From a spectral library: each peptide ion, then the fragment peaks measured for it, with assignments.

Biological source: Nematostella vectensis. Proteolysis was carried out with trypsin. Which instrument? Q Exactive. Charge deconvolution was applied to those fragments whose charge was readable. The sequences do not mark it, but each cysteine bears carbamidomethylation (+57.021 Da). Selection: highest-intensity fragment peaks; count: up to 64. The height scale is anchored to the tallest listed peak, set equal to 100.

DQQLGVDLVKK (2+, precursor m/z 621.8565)
* (86.097,36) imm. L/I
* (88.040,9) a1+
* (97.938,4)
* (101.071,34) imm. Q
* (102.055,4)
* (110.071,27)
* (120.081,25)
* (129.066,14)
* (129.102,45) y1-H2O+
* (130.065,20)
* (130.086,21) y1-NH3+
* (133.061,41)
* (136.076,20)
* (147.113,47) y1+
* (155.118,5)
* (159.092,25)
* (175.119,10)
* (199.180,4)
* (209.055,5)
* (226.082,16) b2-H2O+
* (227.066,18) b2-NH3+
* (228.170,4) VK internal
* (244.093,78) b2+
* (251.102,4)
* (257.197,4) y2-H2O+
* (261.119,9)
* (272.124,5) GVD internal
* (275.207,27) y2+
* (293.113,9)
* (294.181,16)
* (330.129,7)
* (337.115,10)
* (355.124,12) b3-NH3+
* (372.151,50) b3+
* (374.274,4) y3+
* (375.235,4)
* (385.207,12) LGVD internal
* (385.255,10)
* (472.287,4)
* (484.277,8)
* (485.234,4) b4+
* (487.360,11) y4+
* (491.306,9) y9-H2O++
* (500.312,4) y9++
* (545.341,8)
* (555.338,10) y10-H2O++
* (555.831,13) y10-NH3++
* (556.325,7)
* (578.329,4)
* (602.388,7) y5+
* (701.451,7) y6+
* (753.393,4)
* (758.477,100) y7+
* (762.340,14)
* (852.469,5)
* (871.560,50) y8+
* (948.418,10)
* (949.426,11)
* (981.613,4) y9-H2O+
* (982.595,59) y9-NH3+
* (999.618,14) y9+
* (1000.609,9)
* (1092.637,6)
* (1807.339,5)
P(correct): 0.99

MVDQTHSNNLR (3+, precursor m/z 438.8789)
* (101.071,5) imm. Q
* (102.055,16)
* (104.053,30) imm. M
* (110.071,18) imm. H
* (112.087,6) imm. R-NH3
* (116.071,4)
* (120.081,21)
* (129.102,83)
* (130.086,12)
* (133.061,5)
* (136.076,28)
* (147.113,19)
* (158.101,6)
* (173.092,12)
* (175.086,5)
* (175.119,100) y1+
* (203.121,33) a2+
* (210.025,4)
* (234.124,20)
* (237.123,10)
* (240.134,4)
* (244.092,5)
* (248.160,4)
* (253.099,4)
* (259.141,12)
* (265.118,11)
* (277.692,17)
* (321.121,4)
* (360.165,18)
* (361.688,3) y6-H2O++
* (370.693,6) y6++
* (371.187,4)
* (375.222,3)
* (381.193,4)
* (395.204,10)
* (404.191,4)
* (421.216,15) y7++
* (422.205,20)
* (463.256,4)
* (476.241,5) y8-H2O++
* (476.736,5) y8-NH3++
* (483.940,6)
* (518.748,4)
* (525.239,5)
* (526.271,5)
* (527.571,5)
* (533.760,4) y9-H2O++
* (534.242,4) y9-NH3++
* (577.297,4)
* (583.782,3) y10-NH3++
* (603.323,19) y5+
* (622.303,4)
* (726.350,4)
* (732.383,4)
* (740.382,10) y6+
* (761.377,30)
* (786.385,14)
* (841.430,5) y7+
* (889.473,11)
* (1084.511,24) y9+
* (1183.575,19) y10+
* (1279.596,28)
* (1313.740,28)
* (1637.726,17)
P(correct): 0.99

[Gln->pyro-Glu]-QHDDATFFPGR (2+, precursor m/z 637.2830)
* (101.071,14) imm. Q
* (102.055,12)
* (104.053,17)
* (110.072,100) imm. H
* (120.081,66) imm. F
* (129.102,79)
* (130.087,24)
* (136.076,33)
* (147.113,42)
* (155.082,12)
* (159.092,21)
* (169.134,45)
* (171.077,29)
* (171.113,35)
* (175.119,41) y1+
* (181.073,14)
* (192.076,14)
* (197.128,21)
* (199.108,25)
* (199.180,54)
* (209.104,63)
* (212.103,14)
* (221.104,33) a2+
* (227.176,16)
* (244.165,12)
* (249.098,64) b2+
* (270.107,12)
* (312.166,12) y5++
* (329.193,80) y3+
* (364.125,32) b3+
* (371.240,21)
* (464.254,13)
* (476.262,46) y4+
* (479.152,67) b4+
* (508.269,43)
* (550.187,30) b5+
* (553.346,14)
* (619.331,18)
* (623.331,45) y5+
* (628.334,12)
* (633.227,51) b6-H2O+
* (654.394,27)
* (698.457,32)
* (724.378,47) y6+
* (729.363,17)
* (752.916,34)
* (753.426,37)
* (758.358,26)
* (765.383,22)
* (795.415,28) y7+
* (806.417,17)
* (822.403,14)
* (910.439,17) y8+
* (952.494,12)
* (1025.436,17)
* (1065.575,21)
* (1106.502,19)
* (1202.630,18)
* (1228.658,31)
* (1276.562,22)
* (1300.735,19)
* (1319.605,14)
* (1546.782,16)
* (1603.904,34)
P(correct): 0.99